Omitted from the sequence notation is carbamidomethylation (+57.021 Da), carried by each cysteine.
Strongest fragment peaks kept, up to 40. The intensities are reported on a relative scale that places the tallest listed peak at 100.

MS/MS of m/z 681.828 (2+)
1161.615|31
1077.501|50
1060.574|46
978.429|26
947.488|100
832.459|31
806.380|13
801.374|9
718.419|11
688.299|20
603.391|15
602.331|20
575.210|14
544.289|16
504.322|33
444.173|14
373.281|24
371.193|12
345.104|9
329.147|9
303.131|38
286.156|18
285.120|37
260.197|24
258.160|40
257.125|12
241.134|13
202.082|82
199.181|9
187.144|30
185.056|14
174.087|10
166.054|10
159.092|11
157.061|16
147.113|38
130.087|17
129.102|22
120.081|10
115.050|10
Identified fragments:
  544.289 y(5)
  806.380 y(7) +FD
  978.429 y(9) +GD
  1077.501 y(10) +V
  286.156 b(2) +WV
  258.160 a(2)
  120.081 immonium F
  159.092 immonium W
Sequence: WVVGDFDQPSGR
Confidence: moderate
Runners-up: -

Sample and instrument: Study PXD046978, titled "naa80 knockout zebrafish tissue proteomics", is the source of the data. The origin of the sample is Danio rerio. Tissue lysis in NP-40 buffer, reduction/alkylation, protein aggregation capture on magnetic beads, trypsin/LysC digestion, C18 desalting; nanoLC 50 cm C18, 195 min gradient, Orbitrap Exploris 480 DDA Top15 HCD. Recorded for this sample: material: gut; genotype: wild type. Digest: trypsin. MS instrument: Orbitrap Exploris 480 | fragmentation: HCD.